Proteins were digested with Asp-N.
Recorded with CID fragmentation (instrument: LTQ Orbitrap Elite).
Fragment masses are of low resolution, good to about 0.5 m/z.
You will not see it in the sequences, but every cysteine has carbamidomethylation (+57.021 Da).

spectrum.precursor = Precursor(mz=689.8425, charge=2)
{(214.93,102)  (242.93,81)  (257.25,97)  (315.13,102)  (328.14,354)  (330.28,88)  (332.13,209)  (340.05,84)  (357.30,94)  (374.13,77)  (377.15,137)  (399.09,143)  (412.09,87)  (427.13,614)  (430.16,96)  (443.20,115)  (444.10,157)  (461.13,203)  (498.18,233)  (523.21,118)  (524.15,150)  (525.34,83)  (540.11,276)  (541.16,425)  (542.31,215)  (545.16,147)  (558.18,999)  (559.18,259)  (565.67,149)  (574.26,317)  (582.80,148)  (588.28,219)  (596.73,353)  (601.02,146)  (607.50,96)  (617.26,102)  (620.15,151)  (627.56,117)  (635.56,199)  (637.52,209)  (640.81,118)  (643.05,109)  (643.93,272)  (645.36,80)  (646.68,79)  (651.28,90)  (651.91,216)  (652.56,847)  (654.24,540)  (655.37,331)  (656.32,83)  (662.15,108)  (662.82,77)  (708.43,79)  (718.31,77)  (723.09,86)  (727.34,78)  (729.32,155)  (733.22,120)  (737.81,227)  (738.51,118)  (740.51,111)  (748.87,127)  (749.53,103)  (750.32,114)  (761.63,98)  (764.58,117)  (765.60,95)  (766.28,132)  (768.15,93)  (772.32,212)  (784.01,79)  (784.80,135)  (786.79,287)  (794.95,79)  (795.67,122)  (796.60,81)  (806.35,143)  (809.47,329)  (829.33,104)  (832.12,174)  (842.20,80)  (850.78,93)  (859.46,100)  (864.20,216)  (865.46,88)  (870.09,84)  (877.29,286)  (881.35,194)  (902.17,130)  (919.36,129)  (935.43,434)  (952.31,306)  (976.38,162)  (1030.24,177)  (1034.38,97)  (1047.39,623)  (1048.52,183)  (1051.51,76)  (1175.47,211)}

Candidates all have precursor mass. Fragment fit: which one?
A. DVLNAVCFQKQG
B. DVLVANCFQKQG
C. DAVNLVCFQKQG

Answer: B

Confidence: confident, 99%
Peak annotations:
b2 214.93
b3 328.14
y3 332.13
b4 427.13
b5 498.18
y10++ 582.80
b7 772.32
y7 881.35
b8 919.36
y8 952.31
y9-NH3 1034.38
b9 1047.39
b9 isotope 1048.52
y9 1051.51
b10 1175.47